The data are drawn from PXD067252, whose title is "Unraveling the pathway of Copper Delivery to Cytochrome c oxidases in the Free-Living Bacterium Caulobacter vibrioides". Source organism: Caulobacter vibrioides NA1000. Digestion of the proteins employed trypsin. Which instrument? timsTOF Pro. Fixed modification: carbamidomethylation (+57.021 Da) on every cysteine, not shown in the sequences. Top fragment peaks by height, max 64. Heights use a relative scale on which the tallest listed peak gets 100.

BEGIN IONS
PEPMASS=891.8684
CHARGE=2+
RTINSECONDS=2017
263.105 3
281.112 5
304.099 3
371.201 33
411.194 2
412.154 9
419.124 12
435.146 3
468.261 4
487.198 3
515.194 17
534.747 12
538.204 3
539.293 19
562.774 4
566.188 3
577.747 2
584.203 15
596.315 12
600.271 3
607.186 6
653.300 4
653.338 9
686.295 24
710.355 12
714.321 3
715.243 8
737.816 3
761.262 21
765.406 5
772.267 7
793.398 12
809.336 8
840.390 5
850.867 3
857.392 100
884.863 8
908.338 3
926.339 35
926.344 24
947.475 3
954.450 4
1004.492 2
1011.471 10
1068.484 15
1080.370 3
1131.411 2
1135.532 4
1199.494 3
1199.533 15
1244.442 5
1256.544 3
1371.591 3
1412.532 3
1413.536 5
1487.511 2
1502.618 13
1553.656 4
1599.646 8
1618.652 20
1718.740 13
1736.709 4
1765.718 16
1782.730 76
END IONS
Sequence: KGGGAPAGGGM[Oxidation]PGGMGDMDF (prob. 0.99)
Modifications: oxidation on M11
Formula: C72H111N21O26S3
Theoretical neutral mass: 1781.7171 Da
Precursor error: +2.9 ppm
Share of listed intensity explained: 77%
Bond coverage: 15 of 19
Source protein: Chaperonin GroEL (groEL, B8H163)
Location: 528-547
Explained peaks:
263.105	y2-H2O+
281.112	y2+
304.099	MGD internal
371.201	b5+
412.154	y3+
419.124	GDMD internal
468.261	b6+
487.198	PAGGGM[Oxidation] internal
515.194	PGGMGD internal
534.747	b14++
539.293	b7+
566.188	y5-H2O+
584.203	y5+
596.315	b8+
600.271	b15++
653.338	b9+
686.295	b17++
710.355	b10+
715.243	y6+
772.267	y7+
793.398	b11-CH4SO+
809.336	b19++
857.392	b11+
908.338	y9-H2O+
926.339	y9+
947.475	b13-CH4SO+
954.450	b12+
1004.492	b14-CH4SO+
1011.471	b13+
1068.484	b14+
1135.532	b15-CH4SO+
1199.533	b15+
1244.442	y13+
1256.544	b16+
1371.591	b17+
1412.532	y15+
1413.536	y15+ M+1
1502.618	b18+
1553.656	b19-CH4SO+
1599.646	b19-H2O+
1782.730	p+